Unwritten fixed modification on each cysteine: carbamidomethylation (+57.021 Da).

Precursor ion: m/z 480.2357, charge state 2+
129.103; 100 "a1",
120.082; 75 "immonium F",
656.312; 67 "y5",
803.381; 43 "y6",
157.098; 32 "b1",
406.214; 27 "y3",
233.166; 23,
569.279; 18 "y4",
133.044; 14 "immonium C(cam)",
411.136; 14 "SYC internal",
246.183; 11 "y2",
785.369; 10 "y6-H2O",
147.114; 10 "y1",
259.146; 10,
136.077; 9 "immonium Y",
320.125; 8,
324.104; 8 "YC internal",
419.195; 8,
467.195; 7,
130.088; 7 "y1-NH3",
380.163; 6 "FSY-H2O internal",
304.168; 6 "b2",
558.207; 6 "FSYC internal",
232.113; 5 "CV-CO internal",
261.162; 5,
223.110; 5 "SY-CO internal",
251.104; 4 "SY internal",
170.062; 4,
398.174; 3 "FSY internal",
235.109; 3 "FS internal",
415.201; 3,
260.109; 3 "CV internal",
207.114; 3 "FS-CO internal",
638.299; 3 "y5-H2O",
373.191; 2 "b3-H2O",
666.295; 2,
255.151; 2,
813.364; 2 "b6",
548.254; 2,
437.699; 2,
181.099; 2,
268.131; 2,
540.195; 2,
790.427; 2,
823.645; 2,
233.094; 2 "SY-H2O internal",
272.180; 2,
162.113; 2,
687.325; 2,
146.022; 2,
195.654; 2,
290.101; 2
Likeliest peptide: (+43.01)-LFSYCVK [high]
Modifications: carbamylation on the N-terminus
Formula: C44H66N10O12S
Calculated monoisotopic mass: 958.4582 Da
Intensity explained: 84%
Neutral mass: 958.457 Da
Residues the ladder does not order: none

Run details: Enzyme: trypsin. The fragmentation method was HCD, and the measurements were made on Orbitrap Exploris 480.